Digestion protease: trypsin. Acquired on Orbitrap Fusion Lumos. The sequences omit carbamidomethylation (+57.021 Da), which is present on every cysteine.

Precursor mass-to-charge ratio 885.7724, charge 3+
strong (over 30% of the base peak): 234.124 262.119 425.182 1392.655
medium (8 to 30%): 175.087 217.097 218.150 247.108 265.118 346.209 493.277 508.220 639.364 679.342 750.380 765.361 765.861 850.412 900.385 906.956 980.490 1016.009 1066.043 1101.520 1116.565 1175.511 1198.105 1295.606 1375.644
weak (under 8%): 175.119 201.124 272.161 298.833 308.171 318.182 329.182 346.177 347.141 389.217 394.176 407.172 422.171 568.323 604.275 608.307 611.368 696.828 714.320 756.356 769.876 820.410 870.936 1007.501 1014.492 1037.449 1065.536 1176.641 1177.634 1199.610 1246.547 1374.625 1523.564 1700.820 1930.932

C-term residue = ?
Lysine (K)

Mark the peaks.
201.12 [y2-NH3], 218.15 [y2], 234.12 [a2], 247.11 [int YT-H2O], 262.12 [b2], 265.12 [int YT], 272.16 [int TVA], 308.17 [int GLH], 318.18 [int VAF], 329.18 [y3-NH3], 346.21 [y3], 389.22 [int AFLG], 407.17 [b3-H2O], 425.18 [b3], 493.28 [y4], 508.22 [b4-H2O], 608.31 [y5], 679.34 [y6], 696.83 [y13++], 750.38 [y7], 756.36 [y14-H2O++], 765.36 [y14++], 765.86 [y14++ isotope], 850.41 [y16++], 906.96 [y17++], 980.49 [y18++], 1007.50 [y19-NH3++], 1014.49 [y9], 1016.01 [y19++], 1065.54 [y20++], 1066.04 [y20++ isotope], 1101.52 [y10], 1295.61 [y12], 1392.66 [y13]

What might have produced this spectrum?
NFYTVAFLGLHPGHSTYAADFQAK (prob. 99%)

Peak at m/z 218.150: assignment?
You are looking at y2 at m/z 218.150, which corresponds to the last 2 residues (AK), charge 1+.